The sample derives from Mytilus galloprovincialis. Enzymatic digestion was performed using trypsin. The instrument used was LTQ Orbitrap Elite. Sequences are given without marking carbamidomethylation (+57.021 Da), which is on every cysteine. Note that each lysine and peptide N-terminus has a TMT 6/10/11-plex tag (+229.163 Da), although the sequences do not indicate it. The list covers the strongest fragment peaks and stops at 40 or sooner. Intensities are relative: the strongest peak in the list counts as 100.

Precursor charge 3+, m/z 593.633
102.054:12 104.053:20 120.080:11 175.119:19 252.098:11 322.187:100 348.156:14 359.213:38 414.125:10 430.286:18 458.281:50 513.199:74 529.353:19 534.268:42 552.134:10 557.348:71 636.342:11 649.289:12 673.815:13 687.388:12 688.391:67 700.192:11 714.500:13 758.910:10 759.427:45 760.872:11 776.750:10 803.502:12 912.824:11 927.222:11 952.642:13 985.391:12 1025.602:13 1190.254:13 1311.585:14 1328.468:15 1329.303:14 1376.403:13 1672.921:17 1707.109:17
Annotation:
175.12  y1 +R
322.19  y2 +F
534.27  y4 +PD
649.29  y5 +D
359.21  b1 +E
458.28  b2 +V
557.35  b3 +V
688.39  b4 +M
759.43  b5 +A
430.29  a2
529.35  a3
102.05  E immonium
104.05  M immonium
120.08  F immonium
Proposed sequence: EVVMALEEDPDFR
P(correct): 99%
Monoisotopic mass: 1777.8759 Da | Share of listed intensity explained: 58% | Backbone bonds with an ion: 9 of 12 | Measured neutral mass: 1777.877 Da | Order not fixed by the main ion series: L6-E8, P10-D11